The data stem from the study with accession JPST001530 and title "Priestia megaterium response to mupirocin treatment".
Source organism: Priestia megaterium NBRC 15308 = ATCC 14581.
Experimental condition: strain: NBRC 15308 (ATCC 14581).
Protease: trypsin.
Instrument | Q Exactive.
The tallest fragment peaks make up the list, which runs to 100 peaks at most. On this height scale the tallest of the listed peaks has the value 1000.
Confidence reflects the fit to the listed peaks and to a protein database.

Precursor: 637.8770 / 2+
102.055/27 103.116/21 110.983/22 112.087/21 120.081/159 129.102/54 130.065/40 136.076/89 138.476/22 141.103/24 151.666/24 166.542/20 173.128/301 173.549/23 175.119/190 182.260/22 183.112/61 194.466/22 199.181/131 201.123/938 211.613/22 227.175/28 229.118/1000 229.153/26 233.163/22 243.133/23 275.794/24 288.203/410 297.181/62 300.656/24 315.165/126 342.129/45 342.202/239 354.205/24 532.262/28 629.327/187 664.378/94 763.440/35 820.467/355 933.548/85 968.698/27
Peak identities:
112.09	imm(R-NH3)
120.08	imm(F)
175.12	y1
199.18	int LL-CO
201.12	a2
227.18	int LL
229.12	b2
288.20	y2
342.20	b3
664.38	y5
763.44	y6
820.47	y7
933.55	y8
Call: DLLIGVTQFLR
Certainty: 0.99
Molecular formula: C59H99N15O16; Theoretical neutral mass: 1273.7394 Da; Explained intensity: 72%; Bond coverage: 7 of 10; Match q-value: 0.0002; Protein match: Sensory box protein (BG04_4656, A0A0B6AFI2); Order taken from the database: D1-L2, T7-F9